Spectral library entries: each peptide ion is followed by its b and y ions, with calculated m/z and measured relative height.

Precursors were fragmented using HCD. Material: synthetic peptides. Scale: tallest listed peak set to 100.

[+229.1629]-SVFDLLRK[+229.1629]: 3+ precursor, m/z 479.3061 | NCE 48
m/z 266.6920; int 4; assignment y2++
m/z 317.2022; int 53; assignment b1
m/z 323.2341; int 3; assignment y3++
m/z 376.2757; int 57; assignment y1
m/z 379.7761; int 42; assignment y4++
m/z 416.2707; int 57; assignment b2
m/z 510.8238; int 3; assignment y6++
m/z 530.8213; int 2; assignment b7++
m/z 532.3768; int 2; assignment y2
m/z 560.3580; int 2; assignment y7++
m/z 563.3391; int 21; assignment b3
m/z 645.4609; int 1; assignment y3
m/z 678.3660; int 100; assignment b4
m/z 758.5450; int 2; assignment y4
m/z 791.4501; int 9; assignment b5
m/z 1020.6403; int 1; assignment y6

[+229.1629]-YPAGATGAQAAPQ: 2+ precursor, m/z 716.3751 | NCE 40
m/z 147.0764; int 35; assignment y1
m/z 244.1292; int 100; assignment y2
m/z 315.1663; int 3; assignment y3
m/z 393.2336; int 27; assignment b1
m/z 490.2863; int 3; assignment b2
m/z 561.3234; int 9; assignment b3
m/z 618.3448; int 15; assignment b4
m/z 689.3820; int 14; assignment b5
m/z 790.4297; int 6; assignment b6
m/z 847.4511; int 11; assignment b7
m/z 918.4882; int 11; assignment b8
m/z 1046.5469; int 9; assignment b9
m/z 1117.5840; int 4; assignment b10

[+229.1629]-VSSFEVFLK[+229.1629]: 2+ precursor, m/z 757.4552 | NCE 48
m/z 329.2386; int 95; assignment b1
m/z 376.2757; int 95; assignment y1
m/z 416.2707; int 64; assignment b2
m/z 489.3598; int 38; assignment y2
m/z 503.3027; int 73; assignment b3
m/z 636.4282; int 16; assignment y3
m/z 650.3711; int 50; assignment b4
m/z 735.4966; int 3; assignment y4
m/z 779.4137; int 100; assignment b5
m/z 864.5392; int 2; assignment y5
m/z 878.4821; int 12; assignment b6
m/z 1025.5505; int 2; assignment b7

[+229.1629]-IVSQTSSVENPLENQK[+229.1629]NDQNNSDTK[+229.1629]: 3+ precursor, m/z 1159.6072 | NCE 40
m/z 343.2543; int 100; assignment b1
m/z 376.2757; int 29; assignment y1
m/z 442.3227; int 55; assignment b2
m/z 454.2378; int 5; assignment y6++
m/z 477.3234; int 80; assignment y2
m/z 529.3547; int 31; assignment b3
m/z 592.3503; int 10; assignment y3
m/z 657.4133; int 30; assignment b4
m/z 679.3824; int 14; assignment y4
m/z 758.4610; int 20; assignment b5
m/z 793.4253; int 11; assignment y5
m/z 811.4309; int 3; assignment y10++
m/z 845.4930; int 19; assignment b6
m/z 875.4602; int 2; assignment y11++
m/z 907.4683; int 11; assignment y6
m/z 932.5250; int 28; assignment b7
m/z 1031.5934; int 11; assignment b8
m/z 1035.5269; int 13; assignment y7
m/z 1102.0714; int 4; assignment y15++
m/z 1107.1125; int 2; assignment b16++
m/z 1150.5537; int 9; assignment y8
m/z 1160.6360; int 42; assignment b9
m/z 1221.6475; int 2; assignment b18++
m/z 1264.5967; int 11; assignment y9
m/z 1274.6790; int 22; assignment b10
m/z 1410.7042; int 2; assignment y21++
m/z 1621.8546; int 3; assignment y10

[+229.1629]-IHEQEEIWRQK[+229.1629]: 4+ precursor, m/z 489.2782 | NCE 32
m/z 240.6602; int 33; assignment b2++
m/z 305.1815; int 26; assignment b3++
m/z 330.7213; int 5; assignment y3++
m/z 343.2543; int 35; assignment b1
m/z 369.2108; int 30; assignment b4++
m/z 376.2757; int 9; assignment y1
m/z 423.7610; int 32; assignment y4++
m/z 433.7321; int 16; assignment b5++
m/z 480.3132; int 88; assignment b2
m/z 484.2595; int 7; assignment b9+++
m/z 498.2534; int 16; assignment b6++
m/z 504.3343; int 11; assignment y2
m/z 526.9457; int 3; assignment b10+++
m/z 537.9529; int 7; assignment y10+++
m/z 544.8243; int 48; assignment y6++
m/z 554.7955; int 3; assignment b7++
m/z 609.3558; int 100; assignment b3
m/z 673.3749; int 61; assignment y8++
m/z 737.8962; int 29; assignment y9++
m/z 866.4570; int 2; assignment b5
m/z 995.4995; int 2; assignment b6

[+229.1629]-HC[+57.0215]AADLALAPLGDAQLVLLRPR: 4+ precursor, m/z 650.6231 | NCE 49
m/z 175.1190; int 7; assignment y1
m/z 184.1182; int 1; assignment b1++
m/z 264.1335; int 23; assignment b2++
m/z 272.1717; int 13; assignment y2
m/z 299.6521; int 27; assignment b3++
m/z 335.1706; int 13; assignment b4++
m/z 367.2291; int 23; assignment b1
m/z 392.6841; int 100; assignment b5++
m/z 428.2728; int 2; assignment y3
m/z 433.8004; int 2; assignment y7++
m/z 449.2261; int 7; assignment b6++
m/z 484.7447; int 3; assignment b7++
m/z 497.8297; int 2; assignment y8++
m/z 527.2598; int 11; assignment b2
m/z 533.3482; int 13; assignment y9++
m/z 541.3569; int 3; assignment y4
m/z 590.8617; int 1; assignment y10++
m/z 598.2969; int 9; assignment b3
m/z 619.3724; int 7; assignment y11++
m/z 654.4410; int 5; assignment y5
m/z 669.3340; int 6; assignment b4
m/z 675.9144; int 5; assignment y12++
m/z 724.4408; int 8; assignment y13++
m/z 753.5094; int 4; assignment y6
m/z 759.9594; int 2; assignment y14++
m/z 784.3610; int 49; assignment b5
m/z 866.5934; int 3; assignment y7
m/z 897.4450; int 8; assignment b6
m/z 968.4821; int 7; assignment b7
m/z 994.6520; int 2; assignment y8
m/z 1065.6891; int 1; assignment y9
m/z 1237.7375; int 2; assignment y11

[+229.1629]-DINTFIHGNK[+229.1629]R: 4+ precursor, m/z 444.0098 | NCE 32
m/z 175.1190; int 6; assignment y1
m/z 216.1448; int 1; assignment y3+++
m/z 280.8382; int 20; assignment y5+++
m/z 318.5329; int 5; assignment y6+++
m/z 323.7135; int 1; assignment y3++
m/z 345.1971; int 18; assignment b1
m/z 352.2242; int 28; assignment y4++
m/z 367.5557; int 2; assignment y7+++
m/z 401.2383; int 2; assignment y8+++
m/z 420.7537; int 100; assignment y5++
m/z 458.2812; int 27; assignment b2
m/z 477.2957; int 82; assignment y6++
m/z 550.8300; int 37; assignment y7++
m/z 572.3242; int 35; assignment b3
m/z 601.3538; int 15; assignment y8++
m/z 658.3752; int 3; assignment y9++
m/z 673.3718; int 29; assignment b4
m/z 703.4412; int 3; assignment y4
m/z 820.4402; int 10; assignment b5
m/z 840.5001; int 2; assignment y5
m/z 933.5243; int 2; assignment b6

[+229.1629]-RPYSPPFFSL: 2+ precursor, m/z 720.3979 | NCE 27
m/z 132.1019; int 4; assignment y1
m/z 219.1339; int 29; assignment y2
m/z 366.2024; int 10; assignment y3
m/z 386.2713; int 18; assignment b1
m/z 415.7397; int 4; assignment b5++
m/z 464.2661; int 15; assignment b6++
m/z 537.8004; int 47; assignment b7++
m/z 610.3235; int 3; assignment y5
m/z 611.3345; int 100; assignment b8++
m/z 654.8505; int 82; assignment b9++
m/z 707.3763; int 28; assignment y6
m/z 733.4194; int 16; assignment b4
m/z 1054.5244; int 2; assignment y9
m/z 1074.5934; int 10; assignment b7
m/z 1221.6617; int 6; assignment b8

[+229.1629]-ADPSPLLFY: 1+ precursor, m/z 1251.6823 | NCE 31
m/z 301.2073; int 8; assignment b1
m/z 329.1496; int 1; assignment y2
m/z 416.2343; int 100; assignment b2
m/z 513.2870; int 4; assignment b3
m/z 600.3190; int 30; assignment b4
m/z 652.3705; int 6; assignment y5
m/z 697.3718; int 2; assignment b5
m/z 810.4559; int 36; assignment b6
m/z 836.4553; int 4; assignment y7
m/z 923.5400; int 40; assignment b7
m/z 1070.6084; int 24; assignment b8

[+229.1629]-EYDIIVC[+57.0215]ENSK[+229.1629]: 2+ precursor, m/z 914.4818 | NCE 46
m/z 359.2128; int 26; assignment b1
m/z 376.2757; int 7; assignment y1
m/z 463.3078; int 6; assignment y2
m/z 522.2761; int 8; assignment b2
m/z 577.3507; int 4; assignment y3
m/z 637.3031; int 100; assignment b3
m/z 706.3933; int 2; assignment y4
m/z 750.3871; int 20; assignment b4
m/z 863.4712; int 6; assignment b5
m/z 866.4240; int 3; assignment y5
m/z 962.5396; int 2; assignment b6
m/z 965.4924; int 1; assignment y6